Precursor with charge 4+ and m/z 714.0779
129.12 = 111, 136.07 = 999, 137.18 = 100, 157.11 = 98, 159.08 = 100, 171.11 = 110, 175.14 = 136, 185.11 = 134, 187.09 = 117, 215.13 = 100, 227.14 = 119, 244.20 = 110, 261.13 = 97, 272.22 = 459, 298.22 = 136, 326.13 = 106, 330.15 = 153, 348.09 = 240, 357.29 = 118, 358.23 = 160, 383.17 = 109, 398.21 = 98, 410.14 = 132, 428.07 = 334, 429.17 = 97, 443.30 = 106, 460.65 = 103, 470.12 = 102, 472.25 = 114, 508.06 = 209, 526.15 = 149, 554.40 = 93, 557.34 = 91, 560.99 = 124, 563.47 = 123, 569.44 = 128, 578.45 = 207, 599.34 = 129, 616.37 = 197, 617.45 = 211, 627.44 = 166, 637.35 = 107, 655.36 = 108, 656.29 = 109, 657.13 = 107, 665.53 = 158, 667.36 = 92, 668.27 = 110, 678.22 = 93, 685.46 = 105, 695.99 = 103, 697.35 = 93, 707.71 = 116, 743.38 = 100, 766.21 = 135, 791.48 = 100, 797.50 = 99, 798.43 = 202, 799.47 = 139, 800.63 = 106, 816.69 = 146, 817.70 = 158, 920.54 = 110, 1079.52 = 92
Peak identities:
175.14	y1 +R
272.22	y2 +P
526.15	y4 +SS[+79.9663]
655.36	y5 +E
627.44	y10 2+
185.11	b2 +SP
298.22	b3 +L
569.44	b6 +LSA
656.29	b7 +S
557.34	y5-H3PO4
798.43	y7-H3PO4
617.45	b13-H3PO4 2+
157.11	a2 or y1-H2O
136.07	imm(Y)
Matches:
1. SPLLSASHSGNVT[+79.9663]PTAPPYLQESS[+79.9663]PR	0.65
2. SPLLSASHS[+79.9663]GNVTPTAPPYLQESS[+79.9663]PR	0.15
3. SPLLSAS[+79.9663]HSGNVTPTAPPYLQESS[+79.9663]PR	0.05
4. SPLLSASHSGNVTPT[+79.9663]APPYLQESS[+79.9663]PR	0.05
Localization is not certain.
Protein: Type 2 phosphatidylinositol 4,5-bisphosphate 4-phosphatase (Pip4p2, Q9CZX7) | Species: Mus musculus

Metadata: The analysed material came from Mus musculus. Acquisition instrument: Orbitrap Fusion Lumos. MS2 resolution: low (0.5 m/z tolerance).